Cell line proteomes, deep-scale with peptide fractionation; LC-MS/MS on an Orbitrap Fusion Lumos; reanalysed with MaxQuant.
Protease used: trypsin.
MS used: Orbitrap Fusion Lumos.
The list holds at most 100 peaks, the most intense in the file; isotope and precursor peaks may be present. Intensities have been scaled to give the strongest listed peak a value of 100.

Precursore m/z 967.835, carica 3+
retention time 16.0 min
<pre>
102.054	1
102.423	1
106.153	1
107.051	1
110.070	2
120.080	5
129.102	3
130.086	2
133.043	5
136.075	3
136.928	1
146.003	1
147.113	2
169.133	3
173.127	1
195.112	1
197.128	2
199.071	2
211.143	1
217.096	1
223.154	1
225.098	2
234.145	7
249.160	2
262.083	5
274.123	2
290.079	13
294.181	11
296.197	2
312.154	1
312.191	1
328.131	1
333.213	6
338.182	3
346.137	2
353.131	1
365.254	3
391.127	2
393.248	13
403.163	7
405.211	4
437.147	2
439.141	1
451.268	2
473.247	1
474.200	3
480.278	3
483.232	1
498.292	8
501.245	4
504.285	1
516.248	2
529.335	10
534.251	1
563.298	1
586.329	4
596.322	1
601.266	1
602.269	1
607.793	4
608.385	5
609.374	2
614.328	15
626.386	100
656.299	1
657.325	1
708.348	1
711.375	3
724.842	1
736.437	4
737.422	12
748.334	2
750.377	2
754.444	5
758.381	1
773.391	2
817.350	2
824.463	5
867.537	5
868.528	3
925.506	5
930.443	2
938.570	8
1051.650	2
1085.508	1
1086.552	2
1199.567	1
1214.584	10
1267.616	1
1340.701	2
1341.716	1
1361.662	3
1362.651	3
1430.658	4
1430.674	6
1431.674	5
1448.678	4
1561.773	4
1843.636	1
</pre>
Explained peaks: 102.054 is immonium E; 110.070 is immonium H; 120.080 is immonium F; 129.102 is y1-H2O; 130.086 is y1-NH3; 133.043 is immonium C(cam); 136.075 is immonium Y; 147.113 is y1; 169.133 is internal PV-CO; 195.112 is internal PP; 197.128 is internal PV; 211.143 is internal LP; 225.098 is internal SH; 234.145 is y2; 249.160 is a2; 262.083 is internal TC[+57.0215]; 274.123 is internal IC[+57.0215]; 290.079 is internal C[+57.0215]E; 294.181 is internal PPV; 296.197 is internal PVV; 312.191 is internal PLT; 333.213 is y3; 338.182 is internal LSH; 391.127 is internal TC[+57.0215]E; 393.248 is internal PPVV; 403.163 is internal IC[+57.0215]E; 437.147 is internal C[+57.0215]EF; 451.268 is internal LSHL; 473.247 is a4; 474.200 is internal C[+57.0215]ELA; 480.278 is internal PPVVS; 483.232 is b4-H2O; 501.245 is b4; 516.248 is internal IC[+57.0215]EL; 529.335 is y5; 596.322 is b5-H2O; 601.266 is internal PLTC[+57.0215]E; 607.793 is b10 2+; 608.385 is y6-H2O; 614.328 is b5; 626.386 is y6; 711.375 is b6; 724.842 is b12 2+; 736.437 is y7-H2O; 737.422 is y7-NH3; 748.334 is internal PLTC[+57.0215]EF; 754.444 is y7; 824.463 is b7; 867.537 is y8; 925.506 is b8; 938.570 is y9; 1051.650 is y10; 1214.584 is b10; 1340.701 is y12; 1361.662 is b11; 1430.674 is b12-H2O; 1431.674 is b12-H2O isotope; 1448.678 is b12; 1561.773 is b13
Peptide: YLSHLPLTC[+57.0215]EFSIC[+57.0215]ELALQPPVVSK [firm, 99%]
Intensity explained: 83%
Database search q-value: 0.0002